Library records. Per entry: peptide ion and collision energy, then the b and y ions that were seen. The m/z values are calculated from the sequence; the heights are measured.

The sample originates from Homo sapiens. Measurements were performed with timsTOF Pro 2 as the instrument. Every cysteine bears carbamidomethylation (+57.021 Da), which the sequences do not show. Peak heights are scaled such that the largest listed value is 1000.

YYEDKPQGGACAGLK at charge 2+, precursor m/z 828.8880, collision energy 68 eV
<peaks>
317.218[1000] <y3>
327.134[279] <b2>
388.255[937] <y4>
571.203[279] <b4>
699.298[481] <b5>
733.366[595] <y8>
958.477[620] <y10>
1086.572[114] <y11>
1330.642[279] <y13>
1397.579[583] <b13>
</peaks>

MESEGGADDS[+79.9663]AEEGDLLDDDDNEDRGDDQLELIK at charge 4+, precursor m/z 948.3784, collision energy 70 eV
<peaks>
187.144[202] <y3^2>
260.197[237] <y2>
261.090[1000] <b2>
348.122[479] <b3>
373.281[323] <y3>
477.165[314] <b4>
502.324[250] <y4>
534.186[81] <b5>
591.208[132] <b6>
593.825[156] <y10^2>
615.408[99] <y5>
651.338[161] <y11^2>
662.245[199] <b7>
715.860[164] <y12^2>
743.466[352] <y6>
772.881[285] <y13^2>
777.272[134] <b8>
830.395[215] <y14^2>
858.493[113] <y7>
887.908[699] <y15^2>
892.299[204] <b9>
945.422[508] <y16^2>
1002.935[672] <y17^2>
1030.542[169] <y9>
1059.297[27] <b10>
1059.477[814] <y18^2>
1116.019[177] <y19^2>
1130.334[148] <b11>
1173.533[177] <y20^2>
1186.643[159] <y10>
1202.043[578] <y21^2>
1259.377[204] <b12>
1266.565[215] <y22^2>
1301.670[118] <y11>
1331.086[124] <y23^2>
1388.420[99] <b13>
1445.441[245] <b14>
1450.104[204] <y25^2>
1544.755[108] <y13>
1560.468[161] <b15>
1659.782[83] <y14>
1673.552[159] <b16>
1889.836[56] <y16>
</peaks>

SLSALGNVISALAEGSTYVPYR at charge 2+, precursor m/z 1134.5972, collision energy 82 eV
<peaks>
288.155[260] <b3>
359.193[105] <b4>
435.235[1000] <y3>
472.277[265] <b5>
534.303[285] <y4>
643.341[310] <b7>
697.367[235] <y5>
742.409[190] <b8>
798.414[335] <y6>
855.493[365] <b9>
885.446[185] <y7>
942.468[55] <y8>
1071.510[305] <y9>
1142.548[470] <y10>
1255.632[275] <y11>
1326.669[185] <y12>
1326.726[155] <b14>
1413.701[130] <y13>
1526.785[275] <y14>
1796.918[205] <y17>
</peaks>

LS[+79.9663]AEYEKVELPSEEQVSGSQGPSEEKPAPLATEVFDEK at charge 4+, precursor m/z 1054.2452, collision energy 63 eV
<peaks>
276.155[382] <y2>
281.090[432] <b2>
352.127[353] <b3>
391.182[996] <y3>
451.189[141] <b7^2>
481.169[307] <b4>
500.723[386] <b8^2>
538.251[477] <y4>
565.244[241] <b9^2>
574.795[486] <y10^2>
610.314[237] <y11^2>
621.786[212] <b10^2>
637.319[548] <y5>
644.233[166] <b5>
658.840[278] <y12^2>
670.313[656] <b11^2>
713.829[332] <b12^2>
722.888[291] <y13^2>
766.362[432] <y6>
773.275[332] <b6>
778.350[220] <b13^2>
787.409[187] <y14^2>
842.871[270] <b14^2>
851.930[278] <y15^2>
867.409[328] <y7>
901.370[195] <b7>
906.901[220] <b15^2>
938.447[407] <y8>
943.973[349] <y17^2>
956.435[1000] <b16^2>
972.483[440] <y18^2>
999.951[311] <b17^2>
1000.439[100] <b8>
1028.462[361] <b18^2>
1036.513[278] <y19^2>
1051.531[274] <y9>
1071.978[141] <b19^2>
1080.029[535] <y20^2>
1108.540[336] <y21^2>
1129.481[212] <b9>
1136.007[174] <b20^2>
1148.583[457] <y10>
1152.056[888] <y22^2>
1201.590[390] <y23^2>
1219.620[91] <y11>
1242.565[228] <b10>
1256.560[75] <b23^2>
1265.619[232] <y24^2>
1316.673[245] <y12>
1330.140[129] <y25^2>
1339.618[95] <b11>
1394.662[237] <y26^2>
1426.650[37] <b12>
1438.178[282] <y27^2>
1444.768[216] <y13>
1486.704[315] <y28^2>
1543.246[187] <y29^2>
1555.693[87] <b13>
1573.811[120] <y14>
1684.735[249] <b14>
1789.885[183] <y16>
1812.794[191] <b15>
1911.862[170] <b16>
1943.960[174] <y18>
</peaks>

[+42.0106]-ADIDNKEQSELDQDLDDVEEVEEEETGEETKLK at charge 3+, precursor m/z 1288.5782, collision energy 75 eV
<peaks>
229.082[510] <b2>
260.197[395] <y2>
342.166[414] <b3>
388.292[495] <y3>
457.193[338] <b4>
489.340[400] <y4>
522.236[329] <b9^2>
571.236[314] <b5>
582.293[300] <y10^2>
618.382[209] <y5>
646.814[338] <y11^2>
699.331[157] <b6>
700.812[381] <b12^2>
711.336[233] <y12^2>
747.425[276] <y6>
760.870[338] <y13^2>
804.446[519] <y7>
822.355[386] <b14^2>
825.391[138] <y14^2>
828.373[971] <b7>
889.913[352] <y15^2>
905.494[1000] <y8>
939.447[281] <y16^2>
956.432[324] <b8>
1034.536[481] <y9>
1043.458[100] <b18^2>
1043.464[409] <b9>
1054.474[138] <y18^2>
1163.579[390] <y10>
1168.529[214] <y20^2>
1172.501[224] <b20^2>
1172.507[138] <b10>
1285.591[86] <b11>
1286.557[138] <b22^2>
1290.072[262] <y22^2>
1292.622[209] <y11>
1400.618[262] <b12>
1415.599[152] <b24^2>
1421.664[248] <y12>
1520.733[86] <y13>
1528.676[286] <b13>
1530.644[257] <b26^2>
1643.703[95] <b14>
1649.775[176] <y14>
1688.198[195] <b29^2>
1761.784[271] <y30^2>
1778.818[257] <y15>
1859.311[195] <b32^2>
1871.814[195] <b16>
1877.886[57] <y16>
1986.841[162] <b17>
1992.913[229] <y17>
</peaks>

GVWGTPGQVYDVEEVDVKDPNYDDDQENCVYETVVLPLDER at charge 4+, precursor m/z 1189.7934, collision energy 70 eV
<peaks>
304.162[139] <y2>
315.166[162] <y5^2>
343.176[143] <b3>
400.198[160] <b4>
419.188[353] <y3>
501.246[115] <b5>
532.273[147] <y4>
629.325[1000] <y5>
655.320[154] <b7>
667.354[184] <y11^2>
742.409[428] <y6>
783.378[22] <b8>
796.903[97] <y13^2>
841.478[314] <y7>
882.447[184] <b9>
940.546[63] <y8>
982.475[52] <y16^2>
1041.594[180] <y9>
1045.510[76] <b10>
1170.636[132] <y10>
1224.571[110] <b22^2>
1236.547[186] <y20^2>
1333.700[93] <y11>
1388.648[26] <b13>
1432.768[22] <y12>
1463.656[24] <y24^2>
1684.759[26] <y28^2>
1706.842[19] <y14>
1712.233[130] <b30^2>
1830.854[106] <b17>
</peaks>

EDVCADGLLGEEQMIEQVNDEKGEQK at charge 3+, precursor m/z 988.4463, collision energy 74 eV
<peaks>
461.235[848] <y4>
589.330[342] <y5>
860.345[481] <b8>
947.443[443] <y8>
995.955[810] <y17^2>
1052.497[772] <y18^2>
1137.550[1000] <y20^2>
1303.612[494] <y11>
1310.597[544] <y23^2>
</peaks>

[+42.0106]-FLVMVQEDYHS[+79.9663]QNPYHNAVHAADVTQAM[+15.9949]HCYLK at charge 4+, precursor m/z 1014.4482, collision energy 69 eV
<peaks>
260.197[1000] <y2>
583.291[643] <y4>
720.350[571] <y5>
867.385[488] <y6>
889.449[1000] <b7>
1167.539[726] <b9>
1444.629[1000] <b24^2>
</peaks>